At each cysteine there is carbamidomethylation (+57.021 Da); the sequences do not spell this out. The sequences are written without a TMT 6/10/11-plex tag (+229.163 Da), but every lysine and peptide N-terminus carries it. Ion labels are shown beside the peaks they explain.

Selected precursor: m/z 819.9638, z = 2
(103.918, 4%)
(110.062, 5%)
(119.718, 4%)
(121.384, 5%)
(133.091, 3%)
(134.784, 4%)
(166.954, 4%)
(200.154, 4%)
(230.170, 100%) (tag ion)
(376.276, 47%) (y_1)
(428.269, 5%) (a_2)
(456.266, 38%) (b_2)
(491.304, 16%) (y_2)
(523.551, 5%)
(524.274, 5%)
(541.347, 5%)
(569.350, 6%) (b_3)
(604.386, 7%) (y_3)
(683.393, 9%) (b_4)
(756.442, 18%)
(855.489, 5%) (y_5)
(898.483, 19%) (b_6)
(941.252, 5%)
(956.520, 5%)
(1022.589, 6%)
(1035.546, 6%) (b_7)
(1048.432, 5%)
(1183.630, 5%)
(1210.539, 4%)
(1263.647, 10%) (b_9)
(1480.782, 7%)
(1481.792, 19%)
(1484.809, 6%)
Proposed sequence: PEINTNHLDK [very strong, 99%]
Elemental formula: C66[13C]8H121N17[15N]2O22
Calculated mass: 1637.9143 Da
Mass error: -0.7 ppm
Share of listed intensity explained: 68%
Protein match: Isopentenyl-diphosphate Delta-isomerase 1 (IDI1, Q13907)
Protein's organism: Homo sapiens
Order not shown by the fragments: P1-E2

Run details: The sample under study is from Homo sapiens. The sample: material: secretome (cell culture supernatant). The protein sample was treated with trypsin for digestion. The data come from Q Exactive.